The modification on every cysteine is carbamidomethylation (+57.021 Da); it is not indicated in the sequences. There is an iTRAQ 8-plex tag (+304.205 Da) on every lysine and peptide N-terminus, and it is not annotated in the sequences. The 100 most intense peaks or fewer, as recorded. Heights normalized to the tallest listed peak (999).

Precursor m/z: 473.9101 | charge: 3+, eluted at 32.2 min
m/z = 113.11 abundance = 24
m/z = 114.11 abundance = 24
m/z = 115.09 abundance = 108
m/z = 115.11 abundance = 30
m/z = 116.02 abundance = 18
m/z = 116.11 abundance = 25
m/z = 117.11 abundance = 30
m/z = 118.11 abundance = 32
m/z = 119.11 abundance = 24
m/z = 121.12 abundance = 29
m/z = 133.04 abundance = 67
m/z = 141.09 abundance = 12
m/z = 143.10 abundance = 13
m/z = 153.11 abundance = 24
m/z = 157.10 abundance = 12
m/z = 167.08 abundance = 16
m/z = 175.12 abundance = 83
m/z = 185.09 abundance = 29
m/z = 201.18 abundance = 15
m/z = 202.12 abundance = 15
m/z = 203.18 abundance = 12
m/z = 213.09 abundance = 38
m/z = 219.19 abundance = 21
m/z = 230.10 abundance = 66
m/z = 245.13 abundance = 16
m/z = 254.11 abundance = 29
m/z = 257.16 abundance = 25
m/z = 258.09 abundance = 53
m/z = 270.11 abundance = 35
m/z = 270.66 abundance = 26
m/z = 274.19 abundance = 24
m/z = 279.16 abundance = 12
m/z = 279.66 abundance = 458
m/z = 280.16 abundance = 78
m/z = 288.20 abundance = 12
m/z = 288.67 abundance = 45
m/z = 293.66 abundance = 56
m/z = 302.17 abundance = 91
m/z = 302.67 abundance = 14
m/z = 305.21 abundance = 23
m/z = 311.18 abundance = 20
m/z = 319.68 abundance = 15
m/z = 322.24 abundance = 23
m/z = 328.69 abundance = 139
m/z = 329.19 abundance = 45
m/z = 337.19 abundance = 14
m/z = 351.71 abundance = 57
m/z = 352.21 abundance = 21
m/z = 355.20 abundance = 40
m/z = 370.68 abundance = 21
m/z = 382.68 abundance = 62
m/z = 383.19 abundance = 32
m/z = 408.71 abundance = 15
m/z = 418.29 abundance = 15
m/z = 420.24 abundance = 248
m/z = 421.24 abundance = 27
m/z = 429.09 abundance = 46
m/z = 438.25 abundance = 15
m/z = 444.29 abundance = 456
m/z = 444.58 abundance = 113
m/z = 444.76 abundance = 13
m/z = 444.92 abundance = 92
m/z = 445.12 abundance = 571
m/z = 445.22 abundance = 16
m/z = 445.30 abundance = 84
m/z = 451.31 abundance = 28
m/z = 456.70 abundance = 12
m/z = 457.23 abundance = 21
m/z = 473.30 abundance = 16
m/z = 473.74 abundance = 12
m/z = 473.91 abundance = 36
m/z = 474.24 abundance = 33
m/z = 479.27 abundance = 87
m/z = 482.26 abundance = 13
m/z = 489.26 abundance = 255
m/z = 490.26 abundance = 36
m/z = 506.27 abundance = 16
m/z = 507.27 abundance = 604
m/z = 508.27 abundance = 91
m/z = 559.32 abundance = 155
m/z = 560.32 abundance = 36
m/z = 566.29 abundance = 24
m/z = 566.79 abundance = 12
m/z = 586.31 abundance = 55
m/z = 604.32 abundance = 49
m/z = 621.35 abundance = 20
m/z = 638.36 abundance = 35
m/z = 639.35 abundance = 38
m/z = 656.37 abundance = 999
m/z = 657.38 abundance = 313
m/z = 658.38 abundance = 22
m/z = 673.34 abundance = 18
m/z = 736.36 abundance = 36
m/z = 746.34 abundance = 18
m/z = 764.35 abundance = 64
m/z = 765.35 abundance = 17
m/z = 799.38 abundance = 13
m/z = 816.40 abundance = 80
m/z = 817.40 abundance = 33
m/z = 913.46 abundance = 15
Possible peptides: {"DSPCPDGIVR": "confident, 99%"}
PTMs: only the fixed ones; Molecular formula: C52[13C]7H98N17[15N]O20S; Calculated monoisotopic mass: 1418.7131 Da; Share of listed intensity explained: 66%; From protein: MARVEL domain containing 2 (Marveld2, A0ABK0LD49); Residues: 21-30; Order not shown by the fragments: G7-I8
Peak labels: y1 at 175.12, y2 at 274.19, y4 at 444.29, y5 at 559.32, y6 at 656.37, y6 2+ at 328.69, y7 at 816.40, y7 2+ at 408.71, y8 at 913.46, y8 2+ at 457.23, b1 at 420.24, b2 at 507.27, b3 at 604.32, b4 at 764.35, y2-NH3 at 257.16, y6-H2O at 638.36, y6-NH3 at 639.35, y6-H2O 2+ at 319.68, y7-NH3 at 799.38, b2-H2O at 489.26, b3-H2O at 586.31, b4-H2O at 746.34, a2 at 479.27, a4 at 736.36, prec 3+ at 473.91, int SP-CO at 157.10, int SP-H2O at 167.08, int SP at 185.09, int PD at 213.09, int PC-CO at 230.10, int PC at 258.09, int PDG at 270.11, int PDGI at 383.19, int PDGIV at 482.26, immonium C(cam) at 133.04, intact tag at 305.21, reporter ion at 113.11, reporter ion at 114.11, reporter ion at 115.11, reporter ion at 116.11, reporter ion at 117.11, reporter ion at 118.11, reporter ion at 119.11, reporter ion at 121.12, y6 2+ isotope at 329.19, b1 isotope at 421.24, prec 3+ isotope at 474.24, b2-H2O isotope at 490.26, b2 isotope at 508.27, y5 isotope at 560.32, y6 isotope at 657.38, y6 2nd isotope at 658.38, b4 isotope at 765.35, y7 isotope at 817.40

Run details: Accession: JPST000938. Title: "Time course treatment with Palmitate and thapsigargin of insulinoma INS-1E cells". Material from Rattus rattus was analysed. Sample details: material: INS-1E insulinoma cells; strain: INS-1E. Proteins were cut into peptides with trypsin. Instrument: LTQ Orbitrap Velos; fragmentation: HCD.